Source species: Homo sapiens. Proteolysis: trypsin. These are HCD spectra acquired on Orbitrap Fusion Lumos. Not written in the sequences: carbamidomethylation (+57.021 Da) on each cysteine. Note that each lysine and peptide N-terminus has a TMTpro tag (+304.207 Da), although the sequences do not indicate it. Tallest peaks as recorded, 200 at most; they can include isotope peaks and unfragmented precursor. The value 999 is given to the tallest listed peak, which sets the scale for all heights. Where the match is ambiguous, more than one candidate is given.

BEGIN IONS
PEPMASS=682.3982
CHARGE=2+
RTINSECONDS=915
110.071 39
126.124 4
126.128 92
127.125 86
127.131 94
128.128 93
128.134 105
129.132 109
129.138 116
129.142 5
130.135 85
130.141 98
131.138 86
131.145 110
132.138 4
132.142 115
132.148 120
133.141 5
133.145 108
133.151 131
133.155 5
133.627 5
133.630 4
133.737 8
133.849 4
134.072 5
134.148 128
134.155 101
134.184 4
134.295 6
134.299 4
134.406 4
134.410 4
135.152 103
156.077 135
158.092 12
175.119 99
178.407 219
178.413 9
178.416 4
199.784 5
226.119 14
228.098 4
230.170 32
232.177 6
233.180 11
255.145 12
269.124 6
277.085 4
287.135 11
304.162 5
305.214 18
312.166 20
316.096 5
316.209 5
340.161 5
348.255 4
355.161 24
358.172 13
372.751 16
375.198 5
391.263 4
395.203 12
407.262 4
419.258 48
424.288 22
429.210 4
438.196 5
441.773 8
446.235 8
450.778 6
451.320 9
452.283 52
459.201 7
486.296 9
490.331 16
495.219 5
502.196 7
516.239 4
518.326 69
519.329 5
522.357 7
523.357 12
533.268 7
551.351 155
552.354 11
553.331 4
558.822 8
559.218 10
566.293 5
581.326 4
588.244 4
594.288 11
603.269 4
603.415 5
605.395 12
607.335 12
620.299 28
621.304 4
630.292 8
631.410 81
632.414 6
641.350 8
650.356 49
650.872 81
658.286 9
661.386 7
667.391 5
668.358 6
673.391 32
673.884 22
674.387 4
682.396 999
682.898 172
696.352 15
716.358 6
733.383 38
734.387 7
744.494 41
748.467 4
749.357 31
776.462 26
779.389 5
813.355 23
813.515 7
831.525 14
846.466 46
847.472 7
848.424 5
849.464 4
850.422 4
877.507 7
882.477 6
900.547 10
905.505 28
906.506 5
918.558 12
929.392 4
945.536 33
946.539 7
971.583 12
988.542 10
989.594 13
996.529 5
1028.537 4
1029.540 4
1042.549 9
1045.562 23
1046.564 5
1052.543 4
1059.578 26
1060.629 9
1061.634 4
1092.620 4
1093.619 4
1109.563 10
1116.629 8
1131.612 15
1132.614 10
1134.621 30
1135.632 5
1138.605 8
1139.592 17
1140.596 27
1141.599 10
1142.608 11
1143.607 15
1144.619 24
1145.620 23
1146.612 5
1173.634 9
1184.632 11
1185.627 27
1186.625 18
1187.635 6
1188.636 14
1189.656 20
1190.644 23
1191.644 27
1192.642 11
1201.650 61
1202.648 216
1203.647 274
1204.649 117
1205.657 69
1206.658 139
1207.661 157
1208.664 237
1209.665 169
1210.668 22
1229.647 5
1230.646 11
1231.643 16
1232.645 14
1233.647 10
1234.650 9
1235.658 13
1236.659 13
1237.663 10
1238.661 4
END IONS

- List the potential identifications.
  NVIISSAAER
Est. probability: 99%

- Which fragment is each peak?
  reporter 126.124, reporter 126.128, reporter 127.125, reporter 127.131, reporter 128.128, reporter 128.134, reporter 129.132, reporter 129.138, reporter 129.142, reporter 130.135, reporter 130.141, reporter 131.138, reporter 131.145, reporter 132.138, reporter 132.142, reporter 132.148, reporter 133.141, reporter 133.145, reporter 133.151, reporter 133.155, reporter 134.148, reporter 134.155, reporter 135.152, y1-NH3+ 158.092, y1+ 175.119, y2-NH3+ 287.135, y2+ 304.162, tag ion 305.214, y3-NH3+ 358.172, y3+ 375.198, a1+ 391.263, b1+ 419.258, y4-NH3+ 429.210, y4+ 446.235, a2+ 490.331, y5-NH3+ 516.239, b2+ 518.326, b2+ isotope 519.329, y5+ 533.268, y6-NH3+ 603.269, a3+ 603.415, y6+ 620.299, y6+ isotope 621.304, b3+ 631.410, b3+ isotope 632.414, parent-H2O++ 673.391, parent-NH3++ 673.884, parent-NH3++ isotope 674.387, parent++ 682.396, parent++ isotope 682.898, y7-NH3+ 716.358, y7+ 733.383, y7+ isotope 734.387, b4+ 744.494, b5-H2O+ 813.515, b5+ 831.525, y8+ 846.466, y8+ isotope 847.472, b6-H2O+ 900.547, b6+ 918.558, y9+ 945.536, y9+ isotope 946.539, b7-H2O+ 971.583, b7+ 989.594, b8+ 1060.629, b8+ isotope 1061.634